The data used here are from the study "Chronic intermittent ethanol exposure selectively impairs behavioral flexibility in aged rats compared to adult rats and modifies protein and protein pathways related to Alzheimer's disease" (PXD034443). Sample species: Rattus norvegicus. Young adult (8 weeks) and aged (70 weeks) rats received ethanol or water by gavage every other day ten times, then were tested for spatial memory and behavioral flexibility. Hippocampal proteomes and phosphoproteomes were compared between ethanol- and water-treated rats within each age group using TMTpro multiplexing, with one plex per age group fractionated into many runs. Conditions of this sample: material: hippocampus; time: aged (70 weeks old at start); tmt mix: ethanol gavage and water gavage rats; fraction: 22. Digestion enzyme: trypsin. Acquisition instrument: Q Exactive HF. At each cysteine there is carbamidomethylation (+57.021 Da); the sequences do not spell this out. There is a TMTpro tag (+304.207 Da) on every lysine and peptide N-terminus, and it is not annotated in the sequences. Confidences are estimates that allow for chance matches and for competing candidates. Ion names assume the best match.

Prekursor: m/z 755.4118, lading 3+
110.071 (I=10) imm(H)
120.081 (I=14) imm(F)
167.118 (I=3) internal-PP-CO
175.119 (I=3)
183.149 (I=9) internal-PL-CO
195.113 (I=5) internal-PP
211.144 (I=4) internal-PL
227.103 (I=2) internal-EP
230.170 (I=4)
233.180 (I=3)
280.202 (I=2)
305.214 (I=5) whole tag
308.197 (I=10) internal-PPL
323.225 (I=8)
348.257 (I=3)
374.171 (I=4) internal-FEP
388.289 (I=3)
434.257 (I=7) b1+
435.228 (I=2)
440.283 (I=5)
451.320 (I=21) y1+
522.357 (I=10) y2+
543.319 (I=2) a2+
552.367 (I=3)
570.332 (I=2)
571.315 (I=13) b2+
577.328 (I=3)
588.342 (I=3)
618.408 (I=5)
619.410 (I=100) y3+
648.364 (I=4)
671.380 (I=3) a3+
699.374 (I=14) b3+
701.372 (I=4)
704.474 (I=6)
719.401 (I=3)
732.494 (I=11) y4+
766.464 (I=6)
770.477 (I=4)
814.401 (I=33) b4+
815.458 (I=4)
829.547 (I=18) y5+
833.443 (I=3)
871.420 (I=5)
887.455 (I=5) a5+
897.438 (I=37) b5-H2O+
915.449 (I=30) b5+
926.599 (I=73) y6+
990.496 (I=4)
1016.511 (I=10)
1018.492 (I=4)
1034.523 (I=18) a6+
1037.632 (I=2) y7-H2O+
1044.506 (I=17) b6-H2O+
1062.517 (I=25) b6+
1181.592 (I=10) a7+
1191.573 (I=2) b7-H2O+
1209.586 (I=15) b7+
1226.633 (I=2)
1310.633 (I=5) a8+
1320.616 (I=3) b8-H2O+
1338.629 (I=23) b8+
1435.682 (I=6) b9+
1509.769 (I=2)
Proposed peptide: EHQDTFFEPPLPAK (0.99)
Formula: C93[13C]14H160N20[15N]4O29; Precursor mass error: +0.1 ppm; Backbone bonds with an ion: 13 of 13; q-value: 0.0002